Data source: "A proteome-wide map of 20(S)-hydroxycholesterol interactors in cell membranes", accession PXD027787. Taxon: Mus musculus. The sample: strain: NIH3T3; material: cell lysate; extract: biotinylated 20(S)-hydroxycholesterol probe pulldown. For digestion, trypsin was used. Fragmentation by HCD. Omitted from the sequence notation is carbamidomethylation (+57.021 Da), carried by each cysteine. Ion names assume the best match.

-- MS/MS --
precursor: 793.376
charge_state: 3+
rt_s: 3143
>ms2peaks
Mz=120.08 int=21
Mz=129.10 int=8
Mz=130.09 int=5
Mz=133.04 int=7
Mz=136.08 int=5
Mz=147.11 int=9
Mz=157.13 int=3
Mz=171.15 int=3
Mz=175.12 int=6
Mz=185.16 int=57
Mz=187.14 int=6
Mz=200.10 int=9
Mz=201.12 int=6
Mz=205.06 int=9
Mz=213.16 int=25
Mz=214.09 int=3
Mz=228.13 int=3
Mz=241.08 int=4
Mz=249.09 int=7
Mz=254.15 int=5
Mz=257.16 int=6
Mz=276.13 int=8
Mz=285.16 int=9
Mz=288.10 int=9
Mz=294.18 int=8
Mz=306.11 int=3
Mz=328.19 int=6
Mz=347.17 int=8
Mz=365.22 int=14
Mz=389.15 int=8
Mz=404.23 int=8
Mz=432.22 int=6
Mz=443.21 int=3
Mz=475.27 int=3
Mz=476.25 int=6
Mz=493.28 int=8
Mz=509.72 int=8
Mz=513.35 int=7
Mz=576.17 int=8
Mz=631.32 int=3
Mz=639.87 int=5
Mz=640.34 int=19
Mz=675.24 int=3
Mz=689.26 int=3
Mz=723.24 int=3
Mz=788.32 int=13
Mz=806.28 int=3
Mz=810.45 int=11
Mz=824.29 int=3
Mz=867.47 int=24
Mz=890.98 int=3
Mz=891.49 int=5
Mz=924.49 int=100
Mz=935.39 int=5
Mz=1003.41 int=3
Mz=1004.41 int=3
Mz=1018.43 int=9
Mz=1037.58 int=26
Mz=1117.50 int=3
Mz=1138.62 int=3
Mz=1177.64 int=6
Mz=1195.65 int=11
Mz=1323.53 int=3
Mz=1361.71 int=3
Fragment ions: y(1) +K = 147.11 | y(2) +F = 294.18 | y(3) +A = 365.22 | y(4) +Q = 493.28 | y(5) +F = 640.34 | y(7) +GI = 810.45 | y(8) +G = 867.47 | y(9) +G = 924.49 | y(10) +I = 1037.58 | y(11) +T = 1138.62 | y(12) +G = 1195.65 | b(2) +IV = 213.16 | b(3) +D = 328.19 | b(4) +D = 443.21 | b(8) = 788.32 | b(9) +F = 935.39 | y(1)-18 = 129.10 | y(1)-17 = 130.09 | y(4)-18 = 475.27 | y(4)-17 = 476.25 | y(12)-18 = 1177.64 | b(10)-18 = 1018.43 | b(13)-18 = 1323.53 | a(2) = 185.16 | QA internal = 200.10 | M[+15.9949]G internal = 205.06 | IGG internal = 228.13 | TM[+15.9949] internal = 249.09 | FQ internal = 276.13 | IGGG internal = 285.16 | TM[+15.9949]G-18 internal = 288.10 | TM[+15.9949]G internal = 306.11 | FQA internal = 347.17 | Imm-F = 120.08 | Imm-C(cam) = 133.04
Leading candidate: IVDDCGGAFTM[+15.9949]GTIGGGIFQAFK [99%]
Explained intensity: 78%
Backbone bonds with an ion: 16 of 22
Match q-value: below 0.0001
Protein match: Mitochondrial import inner membrane translocase subunit Tim17-A (Timm17a, Q9Z0V8)
Organism: Mus musculus
Neutral mass: 2377.106 Da
Order not shown by the fragments: I1-V2, C5-A8, T10-M11, G17-I18